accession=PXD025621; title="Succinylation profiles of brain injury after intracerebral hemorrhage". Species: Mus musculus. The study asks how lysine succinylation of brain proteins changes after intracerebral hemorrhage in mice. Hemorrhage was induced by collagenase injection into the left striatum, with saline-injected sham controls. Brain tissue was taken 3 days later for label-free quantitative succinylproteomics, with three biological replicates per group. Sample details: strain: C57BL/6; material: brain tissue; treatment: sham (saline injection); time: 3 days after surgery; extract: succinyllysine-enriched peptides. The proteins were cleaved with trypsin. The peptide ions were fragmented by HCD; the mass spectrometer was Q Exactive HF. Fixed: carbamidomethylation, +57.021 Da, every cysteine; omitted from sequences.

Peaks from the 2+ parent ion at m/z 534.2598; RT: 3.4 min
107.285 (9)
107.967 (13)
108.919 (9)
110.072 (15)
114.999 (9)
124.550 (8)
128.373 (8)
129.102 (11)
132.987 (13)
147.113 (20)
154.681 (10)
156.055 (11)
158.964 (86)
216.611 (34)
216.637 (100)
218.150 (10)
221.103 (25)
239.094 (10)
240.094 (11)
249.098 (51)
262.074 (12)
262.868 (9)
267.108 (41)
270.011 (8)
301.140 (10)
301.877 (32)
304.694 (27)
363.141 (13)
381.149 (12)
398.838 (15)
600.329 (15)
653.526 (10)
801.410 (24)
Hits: {"EHNSGPK(+100.02)AK": "probable, 90%"}
Chemical formula: C44H70N14O17 | Error: +0.7 ppm | Intensity explained: 31% | Organism: Mus musculus | Neutral mass: 1066.505 Da
Interpreted peaks:
- 249.098: b2-H2O
- 267.108: b2
- 801.410: y7
- 147.113: y1
- 600.329: y5
- 110.072: imm H
- 363.141: b3-H2O
- 381.149: b3
- 129.102: y1-H2O
- 218.150: y2